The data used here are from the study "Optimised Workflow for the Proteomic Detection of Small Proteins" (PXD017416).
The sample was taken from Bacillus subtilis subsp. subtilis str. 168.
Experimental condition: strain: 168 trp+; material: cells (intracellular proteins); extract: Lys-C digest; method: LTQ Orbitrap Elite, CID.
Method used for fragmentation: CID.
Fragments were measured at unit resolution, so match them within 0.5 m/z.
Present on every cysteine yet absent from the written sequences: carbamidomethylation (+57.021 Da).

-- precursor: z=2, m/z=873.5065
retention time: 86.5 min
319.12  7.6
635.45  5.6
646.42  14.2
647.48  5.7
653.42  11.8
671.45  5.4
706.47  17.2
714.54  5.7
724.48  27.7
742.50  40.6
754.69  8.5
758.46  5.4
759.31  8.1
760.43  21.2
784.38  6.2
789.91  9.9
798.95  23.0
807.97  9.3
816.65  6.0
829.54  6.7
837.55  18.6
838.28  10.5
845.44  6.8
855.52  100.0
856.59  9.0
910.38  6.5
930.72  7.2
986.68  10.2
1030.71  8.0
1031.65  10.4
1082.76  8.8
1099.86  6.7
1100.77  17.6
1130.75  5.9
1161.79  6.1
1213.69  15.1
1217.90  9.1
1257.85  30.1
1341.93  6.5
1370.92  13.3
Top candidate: DFLIGTLIGGIIGATTAL, 0.99
Elemental formula: C81H136N18O24 | Protein: Uncharacterized protein YtxH (ytxH, P40780) | Species: Bacillus subtilis | Specificity: one end was not made by the enzyme
Fragment ions: 646.42 is y7 | 759.31 is y8 | 816.65 is y9 | 986.68 is y11 | 1099.86 is y12 | 1257.85 is y14 | 1370.92 is y15 | 760.43 is b7 | 930.72 is b9 | 1100.77 is b11 | 1213.69 is b12 | 1341.93 is b14 | 742.50 is b7-H2O | 855.52 is b8-H2O | 1082.76 is b11-H2O | 845.44 is a8 | 856.59 is b8-H2O M+1